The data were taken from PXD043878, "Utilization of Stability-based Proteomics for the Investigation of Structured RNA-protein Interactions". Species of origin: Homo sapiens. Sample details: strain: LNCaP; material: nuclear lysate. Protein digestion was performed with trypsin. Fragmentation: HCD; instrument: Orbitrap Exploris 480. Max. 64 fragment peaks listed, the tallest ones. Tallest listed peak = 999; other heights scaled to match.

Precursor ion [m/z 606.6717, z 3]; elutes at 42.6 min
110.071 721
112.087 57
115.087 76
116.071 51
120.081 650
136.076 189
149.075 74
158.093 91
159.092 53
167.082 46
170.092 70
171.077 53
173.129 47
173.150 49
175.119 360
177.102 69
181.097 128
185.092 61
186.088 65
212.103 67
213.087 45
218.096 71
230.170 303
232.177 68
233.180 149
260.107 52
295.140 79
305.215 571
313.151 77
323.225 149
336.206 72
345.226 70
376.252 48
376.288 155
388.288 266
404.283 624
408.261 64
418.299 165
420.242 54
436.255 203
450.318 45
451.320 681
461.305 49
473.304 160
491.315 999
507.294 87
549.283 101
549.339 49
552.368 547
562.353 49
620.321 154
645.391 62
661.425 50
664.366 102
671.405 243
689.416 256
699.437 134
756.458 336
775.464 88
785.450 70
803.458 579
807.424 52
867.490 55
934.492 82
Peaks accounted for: 491.315 -> b2 | 451.320 -> y1 | 120.081 -> imm. F | 404.283 -> b1 | 803.458 -> b5 | 305.215 -> intact tag | 552.368 -> y2 | 756.458 -> y4 | 689.416 -> b4 | 671.405 -> b4-H2O | 473.304 -> b2-H2O | 376.288 -> a1 | 699.437 -> y3 | 158.093 -> int(QG-CO) | 775.464 -> a5 | 934.492 -> b6 | 295.140 -> int(PTN-H2O) | 313.151 -> int(PTN) | 785.450 -> b5-H2O | 186.088 -> int(QG) | 185.092 -> int(SP) | 867.490 -> y5-NH3 | 260.107 -> int(MQ) | 661.425 -> a4 | 167.082 -> int(SP-H2O)
Best candidate: (tmtpro)-VSPTNMQGFTK(tmtpro) (0.99)
PTMs: a TMTpro tag on the N-terminus and a TMTpro tag on K11
Molecular formula: C68[13C]14H134N16[15N]4O23S
Matched intensity: 60%
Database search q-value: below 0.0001
Protein: Histone deacetylase 3 (HDAC3, O15379)
Protein positions: 73-83
Taxon: Homo sapiens
Stretches of unproven order: P3-T4